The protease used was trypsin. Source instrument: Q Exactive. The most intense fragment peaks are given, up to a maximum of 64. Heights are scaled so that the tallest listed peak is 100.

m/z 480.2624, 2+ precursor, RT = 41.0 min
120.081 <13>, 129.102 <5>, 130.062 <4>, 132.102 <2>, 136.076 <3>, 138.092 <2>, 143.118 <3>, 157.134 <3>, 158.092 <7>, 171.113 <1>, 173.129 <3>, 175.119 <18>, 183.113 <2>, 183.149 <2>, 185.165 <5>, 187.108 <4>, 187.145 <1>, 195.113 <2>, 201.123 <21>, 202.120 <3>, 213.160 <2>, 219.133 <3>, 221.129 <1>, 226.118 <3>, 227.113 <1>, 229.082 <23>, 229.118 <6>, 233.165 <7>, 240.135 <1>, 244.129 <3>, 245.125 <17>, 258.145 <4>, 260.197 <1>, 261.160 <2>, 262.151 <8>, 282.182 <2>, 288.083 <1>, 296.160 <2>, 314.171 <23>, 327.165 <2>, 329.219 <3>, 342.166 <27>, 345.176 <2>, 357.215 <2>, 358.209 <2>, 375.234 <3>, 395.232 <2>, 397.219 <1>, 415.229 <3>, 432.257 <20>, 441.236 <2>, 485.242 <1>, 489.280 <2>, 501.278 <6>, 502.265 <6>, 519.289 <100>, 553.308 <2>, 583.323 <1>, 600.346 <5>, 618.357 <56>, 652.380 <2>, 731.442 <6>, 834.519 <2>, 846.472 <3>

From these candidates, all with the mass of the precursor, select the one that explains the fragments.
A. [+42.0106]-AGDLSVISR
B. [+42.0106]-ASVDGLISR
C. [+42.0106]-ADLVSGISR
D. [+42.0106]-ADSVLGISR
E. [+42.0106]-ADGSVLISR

C, that is, [+42.0106]-ADLVSGISR. How many b and y ions does each candidate match? 5 for A, 4 for B, 11 for C, 7 for D and 6 for E.

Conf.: 99%
Labelled peaks: y1 +R (175.119), y2 +S (262.151), y3 +I (375.234), y4 +G (432.257), y5 +S (519.289), y6 +V (618.357), y7 +L (731.442), y8 +D (846.472), b2 +[+42.0106]-AD (229.082), b3 +L (342.166), b4 +V (441.236), y1-NH3 (158.092), y2-NH3 (245.125), y3-NH3 (358.209), y4-NH3 (415.229), y5-H2O (501.278), y5-NH3 (502.265), y6-H2O (600.346), a3 (314.171), int(GI-CO) (143.118), int(GI) (171.113), int(IS-CO) (173.129), int(IS-H2O) (183.113), int(LV-CO) (185.165), int(VS) (187.108), int(IS) (201.123), int(LV) (213.160), int(VSG-H2O) (226.118), int(DL) (229.118), int(SGI-H2O) (240.135), int(VSG) (244.129), int(SGI) (258.145), int(SGIS) (345.176), int(LVSG) (357.215)